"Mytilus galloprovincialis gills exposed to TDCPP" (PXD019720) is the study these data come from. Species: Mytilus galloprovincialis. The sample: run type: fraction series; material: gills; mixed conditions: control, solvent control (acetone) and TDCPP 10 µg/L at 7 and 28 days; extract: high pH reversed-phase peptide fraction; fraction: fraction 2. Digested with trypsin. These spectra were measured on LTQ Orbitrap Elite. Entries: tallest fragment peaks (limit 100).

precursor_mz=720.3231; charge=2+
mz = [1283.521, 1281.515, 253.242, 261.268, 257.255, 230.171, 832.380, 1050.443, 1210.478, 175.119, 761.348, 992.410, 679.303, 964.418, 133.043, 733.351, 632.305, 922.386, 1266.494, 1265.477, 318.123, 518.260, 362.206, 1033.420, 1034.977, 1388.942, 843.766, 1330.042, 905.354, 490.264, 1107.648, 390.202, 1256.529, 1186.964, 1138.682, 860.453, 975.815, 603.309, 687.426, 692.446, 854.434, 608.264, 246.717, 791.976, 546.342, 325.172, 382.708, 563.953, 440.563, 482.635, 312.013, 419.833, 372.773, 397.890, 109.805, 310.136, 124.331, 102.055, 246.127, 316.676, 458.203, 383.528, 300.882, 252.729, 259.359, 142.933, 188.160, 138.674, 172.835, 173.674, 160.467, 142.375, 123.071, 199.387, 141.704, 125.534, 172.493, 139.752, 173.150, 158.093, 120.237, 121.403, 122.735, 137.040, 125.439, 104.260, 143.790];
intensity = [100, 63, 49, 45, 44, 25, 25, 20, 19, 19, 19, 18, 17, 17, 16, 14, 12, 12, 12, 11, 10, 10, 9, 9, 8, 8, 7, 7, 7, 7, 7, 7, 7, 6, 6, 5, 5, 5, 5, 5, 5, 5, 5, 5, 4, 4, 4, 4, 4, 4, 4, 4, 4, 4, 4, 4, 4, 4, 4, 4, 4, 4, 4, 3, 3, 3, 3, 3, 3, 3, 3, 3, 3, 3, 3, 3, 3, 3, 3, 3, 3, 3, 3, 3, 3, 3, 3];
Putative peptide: (tmt)-C(cam)QNEAC(cam)IC(cam)R
Reliability: almost certain
Formula: C52[13C]4H95N18[15N]O19S3; Error: -0.1 ppm; Matched intensity: 33%; Bond coverage: 7 of 8; Source protein: Fibrillin 1 (MGAL_10B052405, A0A8B6FCU4); Location: 297-305; Neutral mass: 1438.632 Da; Order not shown by the fragments: I7-C8
Identified fragments: 102.055 Imm-E | 133.043 Imm-C(cam) | 158.093 y1-NH3 | 175.119 y1 | 230.171 cleaved tag | 318.123 y2-NH3 | 362.206 a1 | 390.202 b1 | 490.264 a2 | 518.260 b2 | 608.264 y4 | 632.305 b3 | 679.303 y5 | 733.351 a4 | 761.348 b4 | 832.380 b5 | 905.354 y7-NH3 | 922.386 y7 | 964.418 a6 | 992.410 b6 | 1033.420 y8-NH3 | 1050.443 y8